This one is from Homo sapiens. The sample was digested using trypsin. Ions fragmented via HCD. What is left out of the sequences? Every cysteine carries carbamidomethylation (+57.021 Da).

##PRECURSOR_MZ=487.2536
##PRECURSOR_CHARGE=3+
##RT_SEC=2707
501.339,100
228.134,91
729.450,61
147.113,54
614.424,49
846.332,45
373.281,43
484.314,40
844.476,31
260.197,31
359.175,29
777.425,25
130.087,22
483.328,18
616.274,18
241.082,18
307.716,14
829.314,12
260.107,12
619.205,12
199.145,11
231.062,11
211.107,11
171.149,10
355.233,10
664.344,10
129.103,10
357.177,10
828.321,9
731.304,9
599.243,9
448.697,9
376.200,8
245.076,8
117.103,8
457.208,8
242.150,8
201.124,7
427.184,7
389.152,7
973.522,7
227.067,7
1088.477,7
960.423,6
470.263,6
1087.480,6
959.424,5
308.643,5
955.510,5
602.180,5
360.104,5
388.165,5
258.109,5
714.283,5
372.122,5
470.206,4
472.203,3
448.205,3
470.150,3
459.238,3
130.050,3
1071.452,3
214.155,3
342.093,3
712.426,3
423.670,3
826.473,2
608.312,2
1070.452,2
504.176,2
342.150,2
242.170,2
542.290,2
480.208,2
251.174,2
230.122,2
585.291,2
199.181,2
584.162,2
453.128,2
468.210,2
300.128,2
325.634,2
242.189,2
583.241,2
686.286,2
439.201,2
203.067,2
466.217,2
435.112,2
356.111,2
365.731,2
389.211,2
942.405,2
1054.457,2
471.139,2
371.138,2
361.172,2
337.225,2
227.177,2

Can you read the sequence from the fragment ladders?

For precursor m/z 487.2536 and charge 3+: neutral mass 1458.739 Da.

Reading the y ions from the C-terminus, with water plus a proton (19.018) as the start:
y1 147.113: +128.095 = K
y2 260.197: +113.084 = L/I
y3 373.281: +113.084 = L/I
y4 501.339: +128.058 = Q
y5 614.424: +113.085 = L/I
y6 729.450: +115.026 = D
y7 844.476: +115.026 = D
y8 973.522: +129.046 = E
Last y ion to whole peptide (MH+): 486.22 = an open gap

The b ladder begins at 1.007 (a proton) and is read from the N-terminus:
b2 228.134: +227.127 = maybe A + R, or L/I + N, or Q + V; order not shown
b3 359.175: +131.041 = M
b5 616.274: +257.099 = maybe A + W, or C(+57.02) + P, or E + Q; order not shown
b6 731.304: +115.030 = D
b7 846.332: +115.028 = D
b9 1087.480: +241.148 = maybe L/I + Q; order not shown
Difference between MH+ less water and the last b ion: 354.26 = an open gap

The complement of y 973.522 lies 128.06 from b 359.175: Q

Result: <gap 227.127>MQEDDLQLLK, incomplete where a mass is shown. Any L could be I.

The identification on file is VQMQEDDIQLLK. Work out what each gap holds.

The gap of 227.127 is VQ, calculated 227.127.
The whole peptide comes to 1458.739 Da, against 1458.739 measured.

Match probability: 99%
Interpreted peaks: {"129.103": "y1-H2O", "130.087": "y1-NH3", "147.113": "y1", "199.181": "LL-CO internal", "203.067": "DD-CO internal", "211.107": "b2-NH3", "214.155": "IQ-CO internal", "227.067": "ED-H2O internal", "227.177": "LL internal", "228.134": "b2", "231.062": "DD internal", "242.150": "IQ internal", "242.189": "y2-H2O", "245.076": "ED internal", "251.174": "y4++", "258.109": "QE internal", "260.107": "QM internal", "260.197": "y2", "307.716": "y5++", "342.093": "EDD-H2O internal", "342.150": "b3-NH3", "355.233": "IQL internal", "357.177": "DIQ internal", "359.175": "b3", "360.104": "EDD internal", "371.138": "MQE-H2O internal", "373.281": "y3", "388.165": "QMQ internal", "389.152": "MQE internal", "470.206": "b4-NH3", "470.263": "DIQL internal", "472.203": "DDIQ internal", "483.328": "y4-H2O", "484.314": "y4-NH3", "501.339": "y4", "504.176": "MQED internal", "542.290": "y9-H2O++", "614.424": "y5", "616.274": "b5", "712.426": "y6-NH3", "714.283": "b6-NH3", "729.450": "y6", "731.304": "b6", "826.473": "y7-H2O", "828.321": "b7-H2O", "844.476": "y7", "846.332": "b7", "955.510": "y8-H2O", "973.522": "y8", "1070.452": "b9-NH3", "1071.452": "b9-NH3 isotope", "1087.480": "b9", "1088.477": "b9 isotope"}